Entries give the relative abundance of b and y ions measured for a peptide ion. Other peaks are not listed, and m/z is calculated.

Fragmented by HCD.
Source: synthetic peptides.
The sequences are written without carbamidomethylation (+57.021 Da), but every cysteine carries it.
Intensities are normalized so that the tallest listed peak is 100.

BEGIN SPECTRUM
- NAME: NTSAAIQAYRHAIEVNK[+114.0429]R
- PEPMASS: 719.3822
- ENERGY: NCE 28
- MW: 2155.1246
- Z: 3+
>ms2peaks
971.0243 -> I=100.0 (y16^2+); 891.9897 -> I=60.0 (y14^2+); 799.9291 -> I=48.0 (y12^2+); 927.5083 -> I=47.0 (y15^2+); 856.4712 -> I=39.0 (y13^2+); 216.0979 -> I=28.0 (b2); 735.8998 -> I=20.0 (y11^2+); 872.4948 -> I=12.0 (y6)
642.8258 -> I=11.0 (b12^2+); 700.3813 -> I=10.0 (y10^2+); 759.4108 -> I=10.0 (y5); 445.2041 -> I=6.0 (b5); 607.3073 -> I=6.0 (b11^2+); 699.3679 -> I=5.0 (b13^2+); 1021.5482 -> I=5.0 (y17^2+); 558.2882 -> I=4.0 (b6)
630.3682 -> I=4.0 (y4); 943.5320 -> I=4.0 (y7); 175.1190 -> I=3.0 (y1); 303.1299 -> I=3.0 (b3); 374.1670 -> I=3.0 (b4); 763.8892 -> I=3.0 (b14^2+); 531.2997 -> I=2.0 (y3); 540.7991 -> I=2.0 (y8^2+)
618.8496 -> I=2.0 (y9^2+); 1076.5483 -> I=2.0 (b10)
END SPECTRUM

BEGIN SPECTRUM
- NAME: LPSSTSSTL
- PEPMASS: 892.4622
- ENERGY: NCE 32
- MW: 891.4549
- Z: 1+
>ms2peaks
779.3781 -> I=100.0 (y8); 298.1761 -> I=35.0 (b3); 211.1441 -> I=33.0 (b2); 761.3676 -> I=27.0 (b8); 486.2558 -> I=26.0 (b5); 385.2082 -> I=24.0 (b4); 573.2878 -> I=21.0 (b6); 233.1496 -> I=12.0 (y2)
508.2613 -> I=12.0 (y5); 660.3199 -> I=12.0 (b7); 595.2933 -> I=7.0 (y6)
END SPECTRUM

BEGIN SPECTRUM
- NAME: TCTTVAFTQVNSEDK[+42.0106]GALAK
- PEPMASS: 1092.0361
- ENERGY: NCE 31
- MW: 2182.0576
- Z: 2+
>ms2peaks
1074.5426 -> I=100.0 (y10); 262.0856 -> I=88.0 (b2); 1620.8228 -> I=75.0 (y15); 1402.7173 -> I=61.0 (y13); 1173.6110 -> I=58.0 (y11); 1549.7856 -> I=51.0 (y14); 629.3981 -> I=49.0 (y6); 960.4996 -> I=46.0 (y9)
459.2926 -> I=44.0 (y5); 744.4250 -> I=37.0 (y7); 1301.6696 -> I=36.0 (y12); 363.1333 -> I=33.0 (b3); 402.2711 -> I=16.0 (y4); 331.2340 -> I=15.0 (y3); 218.1499 -> I=13.0 (y2); 147.1128 -> I=12.0 (y1)
961.4969 -> I=11.0 (y18^2+)
END SPECTRUM

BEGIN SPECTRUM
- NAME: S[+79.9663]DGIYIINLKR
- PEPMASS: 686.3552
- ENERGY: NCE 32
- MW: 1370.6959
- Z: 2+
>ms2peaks
919.5724 -> I=100.0 (y7); 643.4250 -> I=48.0 (y5); 756.5090 -> I=47.0 (y6); 530.3409 -> I=20.0 (y4); 460.2898 -> I=15.0 (y7^2+); 1032.6564 -> I=13.0 (y8); 175.1190 -> I=12.0 (y1); 340.0540 -> I=11.0 (b3)
545.3426 -> I=7.0 (y9^2+); 283.0326 -> I=6.0 (b2); 303.2139 -> I=4.0 (y2); 453.1381 -> I=4.0 (b4); 416.2980 -> I=3.0 (y3); 516.8318 -> I=3.0 (y8^2+); 1089.6779 -> I=3.0 (y9); 378.7581 -> I=2.0 (y6^2+)
602.8561 -> I=2.0 (y10^2+)
END SPECTRUM

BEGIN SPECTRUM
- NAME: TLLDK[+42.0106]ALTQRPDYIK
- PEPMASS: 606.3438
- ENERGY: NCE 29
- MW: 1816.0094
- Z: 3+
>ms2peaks
801.9461 -> I=100.0 (y13^2+); 745.4041 -> I=45.0 (y12^2+); 215.1390 -> I=20.0 (b2); 687.8906 -> I=20.0 (y11^2+); 602.8379 -> I=9.0 (y10^2+); 147.1128 -> I=5.0 (y1); 423.2602 -> I=4.0 (y3); 567.3193 -> I=4.0 (y9^2+)
858.4882 -> I=4.0 (y14^2+); 1020.5472 -> I=4.0 (y8); 1133.6313 -> I=3.0 (y9); 1204.6685 -> I=3.0 (y10); 260.1969 -> I=2.0 (y2); 510.7773 -> I=2.0 (y8^2+); 635.3399 -> I=2.0 (y5); 328.2231 -> I=1.0 (b3)
513.7951 -> I=1.0 (b9^2+); 791.4410 -> I=1.0 (y6); 919.4996 -> I=1.0 (y7)
END SPECTRUM

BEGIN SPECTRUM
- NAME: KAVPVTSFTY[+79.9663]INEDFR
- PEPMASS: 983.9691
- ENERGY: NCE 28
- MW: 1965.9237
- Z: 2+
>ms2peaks
299.2078 -> I=100.0 (b3); 1668.7306 -> I=96.0 (y13); 322.1874 -> I=91.0 (y2); 834.8689 -> I=74.0 (y13^2+); 1472.6094 -> I=37.0 (y11); 1371.5616 -> I=36.0 (y10); 1137.4612 -> I=28.0 (y8); 1284.5297 -> I=23.0 (y9)
495.3289 -> I=22.0 (b5); 884.4031 -> I=20.0 (y14^2+); 680.2998 -> I=15.0 (y5); 596.3766 -> I=12.0 (b6); 793.3839 -> I=12.0 (y6); 1036.4136 -> I=12.0 (y7); 1645.7510 -> I=12.0 (b14); 437.2143 -> I=10.0 (y3)
175.1190 -> I=9.0 (y1); 200.1394 -> I=9.0 (b2); 683.4086 -> I=8.0 (b7); 396.2605 -> I=5.0 (b4); 566.2569 -> I=5.0 (y4); 830.4771 -> I=5.0 (b8); 1174.5544 -> I=5.0 (b10); 1287.6384 -> I=2.0 (b11)
1767.7990 -> I=2.0 (y14); 1838.8361 -> I=2.0 (y15)
END SPECTRUM